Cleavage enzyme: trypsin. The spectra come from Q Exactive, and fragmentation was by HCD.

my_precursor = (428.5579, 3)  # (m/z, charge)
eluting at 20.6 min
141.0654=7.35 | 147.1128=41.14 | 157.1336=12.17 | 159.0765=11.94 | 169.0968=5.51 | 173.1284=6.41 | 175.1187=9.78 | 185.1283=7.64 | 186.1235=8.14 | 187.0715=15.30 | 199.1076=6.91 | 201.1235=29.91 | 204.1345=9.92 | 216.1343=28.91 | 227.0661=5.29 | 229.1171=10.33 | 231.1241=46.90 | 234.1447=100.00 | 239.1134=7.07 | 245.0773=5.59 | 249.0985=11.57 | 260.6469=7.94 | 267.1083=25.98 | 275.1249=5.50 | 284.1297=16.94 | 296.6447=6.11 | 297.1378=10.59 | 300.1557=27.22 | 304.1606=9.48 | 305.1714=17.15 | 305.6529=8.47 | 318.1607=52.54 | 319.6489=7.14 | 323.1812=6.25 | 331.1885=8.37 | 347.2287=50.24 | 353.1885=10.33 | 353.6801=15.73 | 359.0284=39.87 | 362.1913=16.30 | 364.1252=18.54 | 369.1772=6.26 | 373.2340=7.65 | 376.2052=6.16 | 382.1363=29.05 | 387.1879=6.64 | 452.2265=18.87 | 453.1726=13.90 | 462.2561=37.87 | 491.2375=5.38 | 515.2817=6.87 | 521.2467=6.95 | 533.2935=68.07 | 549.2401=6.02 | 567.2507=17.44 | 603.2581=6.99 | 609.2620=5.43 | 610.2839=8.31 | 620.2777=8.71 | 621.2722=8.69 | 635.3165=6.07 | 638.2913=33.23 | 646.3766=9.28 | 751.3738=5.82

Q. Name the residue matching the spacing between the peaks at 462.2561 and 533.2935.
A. For a gap of 71.0374, the match is alanine (A), with residue mass 71.0371.

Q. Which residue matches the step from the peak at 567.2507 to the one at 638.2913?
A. Gap: 71.0406 | Match: alanine (A) | Residue mass: 71.0371

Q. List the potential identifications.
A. GKHEDALADLSK
Confidence in the match: confident
Lower-ranked matches: none close

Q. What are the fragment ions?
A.
y1 147.1128
int(AL-28) 157.1336
int(DA-28) 159.0765
b2-17 169.0968
int(LS-28) 173.1284
int(AL) 185.1283
b2 186.1235
int(DA) 187.0715
int(LS) 201.1235
y2-18 216.1343
int(ED-18) 227.0661
int(DL) 229.1171
y2 234.1447
int(HE-28) 239.1134
int(ED) 245.0773
int(HE-18) 249.0985
int(HE) 267.1083
b5-18^2 275.1249
b5^2 284.1297
int(DAL) 300.1557
b3-18 305.1714
b6^2 319.6489
b3 323.1812
y3 347.2287
int(HED-18) 364.1252
int(HED) 382.1363
int(ADLS) 387.1879
b4 452.2265
int(HEDA) 453.1726
y4 462.2561
y5-18 515.2817
y5 533.2935
b5-18 549.2401
b5 567.2507
b6-18 620.2777
b6 638.2913
y6 646.3766
b7 751.3738

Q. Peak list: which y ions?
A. y1, y2, y3, y4, y5 and y6.

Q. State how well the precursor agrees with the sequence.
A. The calculated value is m/z 428.5579, and the resulting error is +0.1 ppm.